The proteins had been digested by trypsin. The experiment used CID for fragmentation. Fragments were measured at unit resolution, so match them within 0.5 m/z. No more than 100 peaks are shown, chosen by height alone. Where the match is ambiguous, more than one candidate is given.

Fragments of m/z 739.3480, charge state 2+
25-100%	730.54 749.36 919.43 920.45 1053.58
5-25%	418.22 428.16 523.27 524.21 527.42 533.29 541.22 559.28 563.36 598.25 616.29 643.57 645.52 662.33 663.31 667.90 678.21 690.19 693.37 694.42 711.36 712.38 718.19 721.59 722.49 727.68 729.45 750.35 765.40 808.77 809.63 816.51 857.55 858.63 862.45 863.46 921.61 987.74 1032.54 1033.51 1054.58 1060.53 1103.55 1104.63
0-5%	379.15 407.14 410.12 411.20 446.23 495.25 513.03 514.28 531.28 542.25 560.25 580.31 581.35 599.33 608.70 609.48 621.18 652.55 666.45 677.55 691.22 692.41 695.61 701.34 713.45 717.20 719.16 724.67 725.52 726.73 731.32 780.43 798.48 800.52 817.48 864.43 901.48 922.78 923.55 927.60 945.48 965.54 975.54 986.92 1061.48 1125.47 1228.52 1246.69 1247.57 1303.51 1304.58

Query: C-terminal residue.
Arginine (R).

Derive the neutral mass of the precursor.
1476.681 Da, i.e. (m/z − 1.00728) × 2.

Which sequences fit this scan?
STGEALGLSEDWGR
Confidence in the match: 0.99

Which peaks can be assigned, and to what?
y3	418.22
y4	533.29
y5	662.33
y6	749.36
y7	862.45
y8	919.43
y9	1032.54
y10	1103.55
y12^2	645.52
b5	446.23
b6	559.28
b7	616.29
b8	729.45
b9	816.51
b10	945.48
b11	1060.53
b12	1246.69
y8-H2O	901.48
b5-H2O	428.16
b6-H2O	541.22
b7-H2O	598.25
b8-H2O	711.36
b9-H2O	798.48
b12-H2O	1228.52
a6	531.28
p-H2O^2	730.54
b6-H2O M+1	542.25
b6 M+1	560.25
b7-H2O M+1	599.33
y5 M+1	663.31
b8-H2O M+1	712.38
y6 M+1	750.35
b9 M+1	817.48
y7 M+1	863.46
y8 M+1	920.45
y9 M+1	1033.51
b11 M+1	1061.48
y10 M+1	1104.63

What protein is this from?
Carbamoyl-phosphate synthase large subunit (SAMN02745229_01268, A0A1M5X469, Butyrivibrio fibrisolvens), residues 909 to 922.

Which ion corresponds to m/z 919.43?
m/z: 919.43 | Ion: y8 | Description: the last 8 residues (GLSEDWGR), charge 1+

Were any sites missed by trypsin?
Zero missed sites.